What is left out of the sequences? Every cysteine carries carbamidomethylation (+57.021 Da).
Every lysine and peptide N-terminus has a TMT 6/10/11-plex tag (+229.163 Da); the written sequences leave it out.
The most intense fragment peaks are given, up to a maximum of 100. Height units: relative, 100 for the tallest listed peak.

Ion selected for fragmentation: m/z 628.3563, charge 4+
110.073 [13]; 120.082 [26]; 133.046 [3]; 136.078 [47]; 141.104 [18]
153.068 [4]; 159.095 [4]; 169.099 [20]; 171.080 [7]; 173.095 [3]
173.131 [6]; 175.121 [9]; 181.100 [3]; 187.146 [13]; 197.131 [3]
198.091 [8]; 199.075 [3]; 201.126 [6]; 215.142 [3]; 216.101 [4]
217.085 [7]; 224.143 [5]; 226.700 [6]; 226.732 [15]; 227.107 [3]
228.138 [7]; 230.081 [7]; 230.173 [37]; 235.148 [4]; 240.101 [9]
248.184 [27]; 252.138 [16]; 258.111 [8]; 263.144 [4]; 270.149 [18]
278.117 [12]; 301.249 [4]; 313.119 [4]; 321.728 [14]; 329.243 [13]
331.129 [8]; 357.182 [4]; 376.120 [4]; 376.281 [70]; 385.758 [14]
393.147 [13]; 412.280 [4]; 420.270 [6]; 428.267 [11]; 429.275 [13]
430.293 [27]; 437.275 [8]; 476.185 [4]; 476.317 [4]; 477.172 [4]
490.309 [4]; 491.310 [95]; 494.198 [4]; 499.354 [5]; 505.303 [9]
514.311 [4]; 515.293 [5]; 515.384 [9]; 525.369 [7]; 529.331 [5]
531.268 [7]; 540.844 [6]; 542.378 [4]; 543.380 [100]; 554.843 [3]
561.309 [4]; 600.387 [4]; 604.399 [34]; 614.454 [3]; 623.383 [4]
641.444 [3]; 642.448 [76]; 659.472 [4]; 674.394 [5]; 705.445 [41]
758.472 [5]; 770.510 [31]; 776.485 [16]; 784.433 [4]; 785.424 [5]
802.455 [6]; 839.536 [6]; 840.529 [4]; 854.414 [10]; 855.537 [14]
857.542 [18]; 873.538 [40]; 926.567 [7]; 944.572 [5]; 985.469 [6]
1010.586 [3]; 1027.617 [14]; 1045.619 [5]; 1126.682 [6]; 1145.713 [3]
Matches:
  VTIVQSSTVYNDTPATLDK: 0.65
  VTIVQSSTVYNDTPATIDK: 0.30
Mass alone cannot separate the I and L versions.
Precursor neutral mass: 2509.396 Da
What each peak is for the leading candidate:
136.078	Y immonium
141.104	int PA-CO
169.099	int PA
173.095	int AT
173.131	int TV-CO
187.146	int TI-CO
197.131	int TI-H2O
198.091	int QS-H2O
199.075	int DT-H2O
201.126	int TV
215.142	int TI
216.101	int QS
217.085	int DT
228.138	int VQ
230.081	int ND
230.173	cleaved tag
235.148	int VY-CO
252.138	int TPA-H2O
263.144	int VY
270.149	int TPA
278.117	int YN
301.249	a1+
313.119	int NDT-H2O
329.243	b1+
331.129	int NDT
376.281	y1+
393.147	int YND
412.280	b2-H2O+
428.267	y6-H2O++
430.293	b2+
437.275	y6++
491.310	y2+
494.198	int YNDT
515.384	a3+
525.369	b3-H2O+
543.380	b3+
604.399	y3+
614.454	a4+
642.448	b4+
705.445	y4+
758.472	y5-H2O+
770.510	b5+
776.485	y5+
839.536	b6-H2O+
840.529	b6-H2O+ 13C
857.542	b6+
873.538	y6+
926.567	b7-H2O+
944.572	b7+
1027.617	b8-H2O+
1045.619	b8+
1126.682	b9-H2O+

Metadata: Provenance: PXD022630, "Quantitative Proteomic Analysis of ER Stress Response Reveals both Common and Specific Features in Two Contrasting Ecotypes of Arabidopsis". The biological source of the sample is Arabidopsis thaliana. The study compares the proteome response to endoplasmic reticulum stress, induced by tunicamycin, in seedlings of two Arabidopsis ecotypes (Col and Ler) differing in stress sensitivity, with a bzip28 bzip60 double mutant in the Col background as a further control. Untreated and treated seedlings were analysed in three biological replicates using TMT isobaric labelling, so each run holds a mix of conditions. Conditions of this sample: material: whole seedlings. The enzyme used for digestion was trypsin. Measured on Q Exactive (HCD).